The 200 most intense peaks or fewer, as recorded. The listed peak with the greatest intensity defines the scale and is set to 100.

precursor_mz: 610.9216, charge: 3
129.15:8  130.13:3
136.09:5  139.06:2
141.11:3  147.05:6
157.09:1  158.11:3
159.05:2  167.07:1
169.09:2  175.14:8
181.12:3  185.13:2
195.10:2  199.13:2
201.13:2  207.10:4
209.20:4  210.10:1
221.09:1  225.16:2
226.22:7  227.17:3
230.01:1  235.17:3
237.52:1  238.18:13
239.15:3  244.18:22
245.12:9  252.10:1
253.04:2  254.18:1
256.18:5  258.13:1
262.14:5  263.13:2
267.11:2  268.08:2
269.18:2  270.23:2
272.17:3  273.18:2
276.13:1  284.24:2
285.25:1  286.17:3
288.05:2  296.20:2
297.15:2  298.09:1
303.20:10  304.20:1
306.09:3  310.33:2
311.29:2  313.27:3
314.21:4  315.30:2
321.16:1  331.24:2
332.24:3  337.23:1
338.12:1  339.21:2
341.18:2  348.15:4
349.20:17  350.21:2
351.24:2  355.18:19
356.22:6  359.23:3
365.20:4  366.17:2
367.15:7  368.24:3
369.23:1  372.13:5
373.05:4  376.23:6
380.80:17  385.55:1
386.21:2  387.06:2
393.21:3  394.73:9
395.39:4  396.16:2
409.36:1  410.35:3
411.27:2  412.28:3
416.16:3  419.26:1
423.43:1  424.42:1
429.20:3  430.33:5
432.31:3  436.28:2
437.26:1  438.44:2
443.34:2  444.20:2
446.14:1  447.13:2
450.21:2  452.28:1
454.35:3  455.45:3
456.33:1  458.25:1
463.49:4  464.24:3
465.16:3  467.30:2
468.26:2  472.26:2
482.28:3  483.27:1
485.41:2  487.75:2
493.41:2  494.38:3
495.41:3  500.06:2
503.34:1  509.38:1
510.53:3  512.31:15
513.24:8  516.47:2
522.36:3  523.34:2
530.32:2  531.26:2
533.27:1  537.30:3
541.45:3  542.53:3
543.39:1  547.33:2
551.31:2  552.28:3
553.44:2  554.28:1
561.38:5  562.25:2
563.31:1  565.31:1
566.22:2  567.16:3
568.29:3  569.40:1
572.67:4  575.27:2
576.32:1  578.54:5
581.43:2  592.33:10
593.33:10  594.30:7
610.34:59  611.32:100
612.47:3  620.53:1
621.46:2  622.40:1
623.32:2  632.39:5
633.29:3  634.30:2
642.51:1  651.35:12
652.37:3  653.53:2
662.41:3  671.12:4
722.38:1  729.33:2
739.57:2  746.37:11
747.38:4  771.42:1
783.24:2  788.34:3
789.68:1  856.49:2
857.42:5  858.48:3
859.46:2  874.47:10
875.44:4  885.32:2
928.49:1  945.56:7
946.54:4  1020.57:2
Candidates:
1. S[Phospho]VSHGSNHAQNAEEQR (40%)
2. SVSHGS[Phospho]NHAQNAEEQR (30%)
3. SVS[Phospho]HGSNHAQNAEEQR (25%)
From protein: Protein PRRC2C (Prrc2c, Q3TLH4) | Residues: 899-914 | Precursor neutral mass: 1829.743 Da
Annotation, assuming the first: 158.11 (y1-NH3), 169.09 (b2-H3PO4), 175.14 (y1), 256.18 (b3-H3PO4), 267.11 (b2), 286.17 (y2-NH3), 303.20 (y2), 393.21 (b4-H3PO4), 394.73 (b8-H3PO4(2+)), 430.33 (b9-H3PO4(2+)), 432.31 (y3), 450.21 (b5-H3PO4), 494.38 (b10-H3PO4(2+)), 537.30 (b6-H3PO4), 551.31 (b11-H3PO4(2+)), 561.38 (y4), 562.25 (y4 iso1), 578.54 (prec-H3PO4(3+)), 632.39 (y5), 651.35 (b7-H3PO4 or b13-H3PO4(2+)), 729.33 (y6-NH3), 739.57 (y13(2+)), 746.37 (y6), 747.38 (y6 iso1), 788.34 (b8-H3PO4), 857.42 (y7-NH3), 858.48 (y7-NH3 iso1), 874.47 (y7), 875.44 (y7 iso1), 945.56 (y8), 946.54 (y8 iso1)

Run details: This sample is of Mus musculus origin. Measurements were performed with Orbitrap Fusion Lumos as the instrument. The fragment scans are low resolution (about ±0.5 m/z).